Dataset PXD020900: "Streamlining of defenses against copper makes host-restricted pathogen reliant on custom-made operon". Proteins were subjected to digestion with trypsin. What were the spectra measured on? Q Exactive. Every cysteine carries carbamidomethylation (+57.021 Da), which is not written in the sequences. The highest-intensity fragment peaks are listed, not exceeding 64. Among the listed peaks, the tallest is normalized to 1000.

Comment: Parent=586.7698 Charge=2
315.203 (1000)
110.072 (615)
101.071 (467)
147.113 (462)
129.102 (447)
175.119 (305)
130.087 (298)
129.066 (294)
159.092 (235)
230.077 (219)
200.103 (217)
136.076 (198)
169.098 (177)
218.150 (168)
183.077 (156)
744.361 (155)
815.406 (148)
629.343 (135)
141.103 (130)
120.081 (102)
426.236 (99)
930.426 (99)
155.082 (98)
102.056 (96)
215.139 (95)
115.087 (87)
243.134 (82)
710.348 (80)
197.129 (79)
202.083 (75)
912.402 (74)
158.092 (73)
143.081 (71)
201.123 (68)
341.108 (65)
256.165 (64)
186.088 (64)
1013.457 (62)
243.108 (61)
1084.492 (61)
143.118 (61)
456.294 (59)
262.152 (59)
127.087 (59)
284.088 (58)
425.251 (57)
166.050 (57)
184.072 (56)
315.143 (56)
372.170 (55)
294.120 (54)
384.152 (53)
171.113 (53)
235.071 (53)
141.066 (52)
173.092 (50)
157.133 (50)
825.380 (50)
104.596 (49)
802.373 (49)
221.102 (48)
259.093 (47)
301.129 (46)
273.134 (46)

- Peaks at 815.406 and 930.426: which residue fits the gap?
  The distance between the peaks is 115.020, which fits the residue mass of aspartate (D), 115.027.

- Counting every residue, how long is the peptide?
  It contains 11 residues.

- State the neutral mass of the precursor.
  Subtract 1.00728 from the m/z and multiply the result by 2: 1171.525 Da.

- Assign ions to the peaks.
  147.113 = y1; 218.150 = y2; 315.203 = y3; 629.343 = y5; 744.361 = y6; 815.406 = y7; 930.426 = y8; 129.066 = b2; 243.108 = b3; 129.102 = y1-H2O; 130.087 = y1-NH3; 201.123 = y2-NH3; 425.251 = y4-H2O; 426.236 = y4-NH3; 341.108 = b4-NH3; 101.071 = a2; 141.103 = internal PA-CO; 158.092 = internal AN-CO; 169.098 = internal PA; 186.088 = internal AN; 202.083 = internal ND-CO; 230.077 = internal ND; 315.143 = internal WQ; 159.092 = imm W

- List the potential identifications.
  {"GANDADWQPAK": "firm"}

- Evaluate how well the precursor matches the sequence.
  Since the calculated m/z is 586.7702, the error works out to -0.6 ppm.

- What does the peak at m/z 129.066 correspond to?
  The peak at m/z 129.066 is the ion b2, which here means the first 2 residues (GA), charge 1+.

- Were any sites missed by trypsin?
  None were missed.